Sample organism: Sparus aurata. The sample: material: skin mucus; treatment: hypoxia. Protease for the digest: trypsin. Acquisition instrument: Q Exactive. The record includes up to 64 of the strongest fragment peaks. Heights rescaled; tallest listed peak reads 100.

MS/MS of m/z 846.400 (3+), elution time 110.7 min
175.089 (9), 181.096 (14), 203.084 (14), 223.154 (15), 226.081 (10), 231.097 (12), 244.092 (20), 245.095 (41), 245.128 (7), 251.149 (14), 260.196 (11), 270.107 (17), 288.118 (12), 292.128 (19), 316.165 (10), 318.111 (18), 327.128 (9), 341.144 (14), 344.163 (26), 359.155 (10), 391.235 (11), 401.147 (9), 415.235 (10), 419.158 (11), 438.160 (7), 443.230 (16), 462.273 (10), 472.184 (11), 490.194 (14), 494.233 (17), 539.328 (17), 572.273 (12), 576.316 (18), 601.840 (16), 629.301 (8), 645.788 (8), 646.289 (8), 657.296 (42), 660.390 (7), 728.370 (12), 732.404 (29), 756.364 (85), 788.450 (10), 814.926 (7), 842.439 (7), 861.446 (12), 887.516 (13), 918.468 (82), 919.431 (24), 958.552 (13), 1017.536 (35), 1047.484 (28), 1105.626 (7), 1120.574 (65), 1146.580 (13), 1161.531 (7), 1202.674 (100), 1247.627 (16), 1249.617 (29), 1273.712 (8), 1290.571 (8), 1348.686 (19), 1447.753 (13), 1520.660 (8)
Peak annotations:
260.196 y2
391.235 y3
462.273 y4
576.316 y5
732.404 y7
861.446 y8
918.468 y9
1017.536 y10
1146.580 y11
1247.627 y12
251.149 b2
494.233 b5
657.296 b6
756.364 b7
919.431 b8
1047.484 b9
1161.531 b10
1290.571 b11
645.788 b11(2+)
1520.660 b13
223.154 a2
629.301 a6
728.370 a7
226.081 internal NE-H2O
231.097 internal ET
244.092 internal NE
292.128 internal YQ
316.165 internal AMI
646.289 b11(2+) isotope
Peptide call: HIDGAYVYQNETEVGEGVNAMIK
How sure: 90%
Calculated mass: 2536.1904 Da | Explained intensity: 49% | Bonds covered: 17 of 22 | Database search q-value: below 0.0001 | Protein's organism: Sparus aurata | Neutral mass: 2536.178 Da
Probable co-eluting peptide: MADTAPFAVQAEVTLK, 2+, precursor 846.44. Ions: b2 203.084, b3 318.111, b4 419.158, b5 490.194, y6 660.390, y7 788.450, y8 887.516, y9 958.552, y10 1105.626, y11 1202.674, y12 1273.712